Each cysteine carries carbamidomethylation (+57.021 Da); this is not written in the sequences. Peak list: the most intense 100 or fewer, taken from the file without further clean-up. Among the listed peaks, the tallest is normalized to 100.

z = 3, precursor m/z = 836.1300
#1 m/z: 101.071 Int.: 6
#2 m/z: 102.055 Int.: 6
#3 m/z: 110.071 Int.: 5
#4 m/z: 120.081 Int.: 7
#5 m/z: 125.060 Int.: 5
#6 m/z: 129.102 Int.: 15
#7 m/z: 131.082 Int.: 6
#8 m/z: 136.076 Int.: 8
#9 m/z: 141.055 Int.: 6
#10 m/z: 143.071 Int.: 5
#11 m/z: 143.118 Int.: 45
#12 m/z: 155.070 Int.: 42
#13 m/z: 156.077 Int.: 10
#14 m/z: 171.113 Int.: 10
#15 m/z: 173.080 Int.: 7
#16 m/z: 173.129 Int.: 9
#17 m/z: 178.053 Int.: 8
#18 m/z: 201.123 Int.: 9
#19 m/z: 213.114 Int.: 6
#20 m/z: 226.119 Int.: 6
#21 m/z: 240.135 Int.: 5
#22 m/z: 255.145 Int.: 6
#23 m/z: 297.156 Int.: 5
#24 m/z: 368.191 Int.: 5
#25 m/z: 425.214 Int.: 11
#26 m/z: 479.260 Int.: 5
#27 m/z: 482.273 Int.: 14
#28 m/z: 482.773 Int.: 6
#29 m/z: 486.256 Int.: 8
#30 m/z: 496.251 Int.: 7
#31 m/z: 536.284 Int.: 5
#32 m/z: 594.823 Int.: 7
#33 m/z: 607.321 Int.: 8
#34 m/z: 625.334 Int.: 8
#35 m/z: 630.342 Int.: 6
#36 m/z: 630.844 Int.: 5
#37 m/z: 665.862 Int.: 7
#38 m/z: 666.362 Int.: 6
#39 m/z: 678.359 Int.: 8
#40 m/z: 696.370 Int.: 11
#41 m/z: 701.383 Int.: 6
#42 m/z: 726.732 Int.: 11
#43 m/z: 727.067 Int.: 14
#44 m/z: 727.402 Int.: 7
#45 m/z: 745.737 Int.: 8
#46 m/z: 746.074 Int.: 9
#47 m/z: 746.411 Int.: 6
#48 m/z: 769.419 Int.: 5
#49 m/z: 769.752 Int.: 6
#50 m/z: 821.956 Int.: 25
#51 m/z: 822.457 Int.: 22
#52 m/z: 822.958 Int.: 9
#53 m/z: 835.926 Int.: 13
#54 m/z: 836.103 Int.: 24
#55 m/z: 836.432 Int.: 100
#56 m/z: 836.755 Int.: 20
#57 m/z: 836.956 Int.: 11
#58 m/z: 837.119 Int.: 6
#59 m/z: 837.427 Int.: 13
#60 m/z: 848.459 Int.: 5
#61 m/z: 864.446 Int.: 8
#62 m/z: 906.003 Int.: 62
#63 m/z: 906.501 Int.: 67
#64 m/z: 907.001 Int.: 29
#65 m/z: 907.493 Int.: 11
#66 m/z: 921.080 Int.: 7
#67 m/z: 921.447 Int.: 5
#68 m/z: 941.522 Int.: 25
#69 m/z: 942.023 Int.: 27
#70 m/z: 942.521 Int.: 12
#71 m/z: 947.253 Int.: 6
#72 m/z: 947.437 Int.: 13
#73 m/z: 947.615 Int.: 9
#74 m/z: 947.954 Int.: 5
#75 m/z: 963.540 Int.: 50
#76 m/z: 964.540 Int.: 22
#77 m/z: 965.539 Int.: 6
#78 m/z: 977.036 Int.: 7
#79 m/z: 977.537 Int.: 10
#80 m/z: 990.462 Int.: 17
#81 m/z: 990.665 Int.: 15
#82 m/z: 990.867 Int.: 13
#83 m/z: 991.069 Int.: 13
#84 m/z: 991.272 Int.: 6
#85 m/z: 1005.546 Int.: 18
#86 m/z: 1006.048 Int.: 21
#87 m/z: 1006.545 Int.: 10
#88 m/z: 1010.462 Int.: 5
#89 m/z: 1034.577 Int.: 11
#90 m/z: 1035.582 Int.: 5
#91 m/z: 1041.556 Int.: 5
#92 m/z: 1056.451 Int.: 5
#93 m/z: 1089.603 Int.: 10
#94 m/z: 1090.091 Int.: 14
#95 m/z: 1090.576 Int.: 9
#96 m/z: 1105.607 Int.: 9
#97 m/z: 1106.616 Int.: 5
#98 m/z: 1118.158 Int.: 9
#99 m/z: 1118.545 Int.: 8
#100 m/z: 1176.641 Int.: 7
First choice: SLAGPAGAAPAPGLGAAAAAPGALVRDVH - 98%
Modifications: none
Chemical formula: C110H180N34O33
Monoisotopic mass: 2505.3452 Da
Precursor error: +9.2 ppm
Backbone bonds with an ion: 14 of 28
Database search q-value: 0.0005
Cleavage: one end was not made by the enzyme
Order not shown by the fragments: S1-L2, P5-A6, P10-A11, P12-A17, P21-D27
Marked peaks: 156.077 [y_1], 255.145 [y_2], 963.540 [y_9], 482.273 [y_9(2+)], 1034.577 [y_10], 1105.607 [y_11], 1176.641 [y_12], 821.956 [y_18(2+)], 906.003 [y_20(2+)], 941.522 [y_21(2+)], 977.036 [y_22(2+)], 1005.546 [y_23(2+)], 1089.603 [y_25(2+)], 745.737 [y_26(3+)], 769.419 [y_27(3+)], 201.123 [b_2], 625.334 [b_8], 696.370 [b_9], 864.446 [b_11], 479.260 [b_6-H2O], 536.284 [b_7-H2O], 607.321 [b_8-H2O], 678.359 [b_9-H2O], 173.129 [a_2], 226.119 [internal AGP], 240.135 [internal AAP], 297.156 [internal AGPA], 368.191 [internal PAGAA], 110.071 [imm(H)], 482.773 [y_9(2+)+i], 746.074 [y_26(3+)+i], 746.411 [y_26(3+)+2i], 769.752 [y_27(3+)+i], 822.457 [y_18(2+)+i], 822.958 [y_18(2+)+2i], 906.501 [y_20(2+)+i], 907.001 [y_20(2+)+2i], 942.023 [y_21(2+)+i], 942.521 [y_21(2+)+2i], 964.540 [y_9+i], 965.539 [y_9+2i], 977.537 [y_22(2+)+i], 1006.048 [y_23(2+)+i], 1006.545 [y_23(2+)+2i], 1035.582 [y_10+i], 1106.616 [y_11+i]

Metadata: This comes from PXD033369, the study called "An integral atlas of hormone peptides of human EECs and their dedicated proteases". The sample under study is from Homo sapiens. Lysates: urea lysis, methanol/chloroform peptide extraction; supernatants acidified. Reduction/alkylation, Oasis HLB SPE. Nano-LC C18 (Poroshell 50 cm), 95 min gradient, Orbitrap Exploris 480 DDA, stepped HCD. Sample details: genotype: CPE knockout. Cleaved with trypsin. Note that the instrument was Orbitrap Exploris 480.